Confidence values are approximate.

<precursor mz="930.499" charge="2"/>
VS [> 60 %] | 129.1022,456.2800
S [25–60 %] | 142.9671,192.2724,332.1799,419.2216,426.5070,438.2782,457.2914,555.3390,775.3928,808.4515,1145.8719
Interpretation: VDKIVLNM[Oxidation]GVGEAVSNAK
Assignment confidence: 60%
Other candidates: anything else (prob. 40%)
Explained peaks: y4 (419.22); y8 (775.39); b4 (456.28); b5 (555.34); y1-H2O (129.10); b4-H2O (438.28)

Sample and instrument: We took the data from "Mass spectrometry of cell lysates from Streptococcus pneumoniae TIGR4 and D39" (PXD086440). Species in the dataset: Streptococcus pneumoniae TIGR4 and Streptococcus pneumoniae D39. Enzyme: trypsin. MS2 spectra: HCD, acquired on Q Exactive HF.